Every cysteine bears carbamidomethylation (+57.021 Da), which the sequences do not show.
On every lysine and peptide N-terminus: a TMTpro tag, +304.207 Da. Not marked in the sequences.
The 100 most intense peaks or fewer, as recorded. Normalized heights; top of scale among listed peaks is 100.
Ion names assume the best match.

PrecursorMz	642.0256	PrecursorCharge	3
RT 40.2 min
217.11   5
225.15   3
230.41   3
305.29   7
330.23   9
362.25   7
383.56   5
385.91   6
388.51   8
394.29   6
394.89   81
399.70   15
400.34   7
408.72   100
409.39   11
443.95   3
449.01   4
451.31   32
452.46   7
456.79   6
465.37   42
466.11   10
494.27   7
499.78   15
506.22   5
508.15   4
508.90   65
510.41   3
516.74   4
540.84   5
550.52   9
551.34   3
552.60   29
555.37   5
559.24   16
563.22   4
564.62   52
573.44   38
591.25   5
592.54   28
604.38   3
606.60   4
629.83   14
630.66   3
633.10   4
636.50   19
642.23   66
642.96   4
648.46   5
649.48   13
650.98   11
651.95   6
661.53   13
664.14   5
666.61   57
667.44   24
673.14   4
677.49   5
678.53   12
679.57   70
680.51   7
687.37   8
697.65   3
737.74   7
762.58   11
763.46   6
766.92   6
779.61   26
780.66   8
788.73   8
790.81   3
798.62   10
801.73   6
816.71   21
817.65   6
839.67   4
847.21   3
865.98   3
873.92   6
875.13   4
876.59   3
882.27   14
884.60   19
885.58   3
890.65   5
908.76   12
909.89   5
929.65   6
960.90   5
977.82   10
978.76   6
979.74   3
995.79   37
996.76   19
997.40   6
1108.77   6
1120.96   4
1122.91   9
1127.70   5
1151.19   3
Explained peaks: y1 +K (451.31); y2 +T (552.60); y3 +N (666.61); y4 +L (779.61); y5 +E (908.76); y6 +S (995.79); y7 +L (1108.77); b3 +GTE (592.54); b4 +S (679.57); b5 +H (816.71); b5^2 (408.72); b6 +L (929.65); b6^2 (465.37); b7^2 +S (508.90); b8^2 +E (573.44); b9^2 +L (629.83); y3-17 (649.48); y4-17 (762.58); b4-18 (661.53); b5-18 (798.62); b8-18 (1127.70); b8-18^2 or a3 (564.62); p-18^3 (636.50); y1 iso1 (452.46); y3 iso1 (667.44); b4 iso1 (680.51); y4-17 iso1 (763.46); y4 iso1 (780.66); b5 iso1 (817.65); y5 iso1 (909.89); y6 iso1 (996.76)
Candidate sequences:
* GTESHLSELNTK (near certain)
Formula: C70[13C]14H140N18[15N]4O28; Calculated mass: 1923.0559 Da; Bond coverage: 9 of 11; Precursor neutral mass: 1923.055 Da; Order taken from the database: G1-E3

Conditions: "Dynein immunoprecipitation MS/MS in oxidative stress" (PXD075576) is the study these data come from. Taxonomy: Homo sapiens. The protein sample was treated with trypsin for digestion. Instrument: Orbitrap Eclipse, HCD. Fragment masses are of low resolution, good to about 0.5 m/z.